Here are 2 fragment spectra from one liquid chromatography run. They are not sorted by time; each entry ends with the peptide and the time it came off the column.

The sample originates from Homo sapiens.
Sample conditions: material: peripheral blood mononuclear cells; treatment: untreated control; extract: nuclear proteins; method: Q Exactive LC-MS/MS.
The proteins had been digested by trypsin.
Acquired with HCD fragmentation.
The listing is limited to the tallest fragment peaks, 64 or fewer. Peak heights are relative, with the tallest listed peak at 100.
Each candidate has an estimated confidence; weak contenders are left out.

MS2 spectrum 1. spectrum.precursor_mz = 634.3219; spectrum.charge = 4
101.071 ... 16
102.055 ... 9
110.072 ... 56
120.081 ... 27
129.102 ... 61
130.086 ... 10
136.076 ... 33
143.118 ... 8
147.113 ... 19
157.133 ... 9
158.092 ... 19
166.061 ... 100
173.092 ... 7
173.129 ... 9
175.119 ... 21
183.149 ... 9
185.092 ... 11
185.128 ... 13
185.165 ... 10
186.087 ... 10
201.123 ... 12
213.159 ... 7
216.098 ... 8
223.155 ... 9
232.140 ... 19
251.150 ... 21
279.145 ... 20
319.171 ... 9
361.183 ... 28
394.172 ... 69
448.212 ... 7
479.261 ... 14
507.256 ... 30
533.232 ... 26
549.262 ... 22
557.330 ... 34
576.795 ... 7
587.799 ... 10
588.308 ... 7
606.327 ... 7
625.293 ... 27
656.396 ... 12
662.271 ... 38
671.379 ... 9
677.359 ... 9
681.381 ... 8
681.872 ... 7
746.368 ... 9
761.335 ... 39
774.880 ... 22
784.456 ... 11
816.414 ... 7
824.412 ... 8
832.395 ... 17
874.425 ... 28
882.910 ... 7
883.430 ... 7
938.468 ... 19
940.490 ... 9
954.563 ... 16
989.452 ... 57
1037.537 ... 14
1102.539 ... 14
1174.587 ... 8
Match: KVESLVNTN[+0.9840]GGPYHVNFKTEGSR (high, 99%)
What each peak is:
ion	m/z
immonium E	102.055
immonium H	110.072
immonium F	120.081
immonium Y	136.076
y1-NH3	158.092
y1	175.119
y4-NH3^2	216.098
y3	319.171
y4	448.212
y5	549.262
b5	557.330
y10^2	587.799
b6	656.396
y6	677.359
y13^2	746.368
y14^2	774.880
y15^2	832.395
y16^2	882.910
y8	938.468
y9	1037.537
y10	1174.587
Recorded at 61.1 min

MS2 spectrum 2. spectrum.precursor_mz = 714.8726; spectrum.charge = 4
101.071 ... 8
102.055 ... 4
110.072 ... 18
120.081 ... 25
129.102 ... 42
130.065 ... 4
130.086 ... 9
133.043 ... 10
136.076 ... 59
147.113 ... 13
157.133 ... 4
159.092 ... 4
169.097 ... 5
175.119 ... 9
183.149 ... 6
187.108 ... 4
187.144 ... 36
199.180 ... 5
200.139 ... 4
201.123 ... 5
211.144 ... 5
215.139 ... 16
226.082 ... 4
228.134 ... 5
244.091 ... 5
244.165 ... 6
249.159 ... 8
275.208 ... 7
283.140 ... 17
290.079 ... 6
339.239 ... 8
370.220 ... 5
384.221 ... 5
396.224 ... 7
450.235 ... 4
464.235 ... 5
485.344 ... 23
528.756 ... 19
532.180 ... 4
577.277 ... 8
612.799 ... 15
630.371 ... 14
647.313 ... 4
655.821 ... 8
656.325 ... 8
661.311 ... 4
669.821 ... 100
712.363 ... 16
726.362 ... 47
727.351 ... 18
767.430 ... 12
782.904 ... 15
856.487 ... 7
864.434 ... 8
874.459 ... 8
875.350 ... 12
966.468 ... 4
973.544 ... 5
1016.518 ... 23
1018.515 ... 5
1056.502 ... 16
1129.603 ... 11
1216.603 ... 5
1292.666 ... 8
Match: IRNVFHC[+57.0215]EPANILYIC[+57.0215]ENQPLKK (high, 99%)
What each peak is:
ion	m/z
immonium Q	101.071
immonium E	102.055
immonium H	110.072
immonium F	120.081
y1-H2O	129.102
y1-NH3	130.086
immonium C(cam)	133.043
immonium Y	136.076
y1	147.113
int PA	169.097
int PL-CO	183.149
int NI-CO	200.139
int PL	211.144
int EN-H2O	226.082
int NI	228.134
int EN	244.091
y2	275.208
int PAN	283.140
int C[+57.0215]E	290.079
int PLK	339.239
int RNV	370.220
b6^2	384.221
int PANI	396.224
b7^2	464.235
y4	485.344
b8^2	528.756
int C[+57.0215]ENQ	532.180
b9^2	577.277
b10^2	612.799
b5	630.371
b11-NH3^2	661.311
b11^2	669.821
b12^2	726.362
b6	767.430
b13^2	782.904
y7	856.487
b14^2	864.434
y8	1016.518
b8	1056.502
y9	1129.603
y10	1292.666
Recorded at 106.3 min